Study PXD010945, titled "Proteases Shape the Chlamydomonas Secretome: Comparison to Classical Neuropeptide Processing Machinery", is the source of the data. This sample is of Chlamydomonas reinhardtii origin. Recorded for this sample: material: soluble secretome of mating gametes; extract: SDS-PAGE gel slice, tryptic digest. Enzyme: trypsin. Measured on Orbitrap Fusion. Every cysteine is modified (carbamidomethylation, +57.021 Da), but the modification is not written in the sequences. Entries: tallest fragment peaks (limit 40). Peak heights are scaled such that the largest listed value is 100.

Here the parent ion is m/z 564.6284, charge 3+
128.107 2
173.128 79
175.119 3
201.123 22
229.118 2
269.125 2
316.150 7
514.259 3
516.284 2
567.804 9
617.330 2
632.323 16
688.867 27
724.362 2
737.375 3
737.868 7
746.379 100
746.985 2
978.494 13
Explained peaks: 175.119 y1 +R | 516.284 y4 +NLN | 617.330 y5 +T | 978.494 y8 +PTY | 567.804 y9++ +R | 632.323 y10++ +E | 688.867 y11++ +I | 746.379 y12++ +D | 201.123 b2 +SL | 316.150 b3 +D | 737.375 y12-H2O++ | 737.868 y12-NH3++ | 173.128 a2 | 229.118 LD internal | 514.259 DIER internal
Putative peptide: SLDIERPTYTNLNR 0.99
Precursor error: -0.3 ppm | Order taken from the database: S1-L2, P7-Y9, N11-N13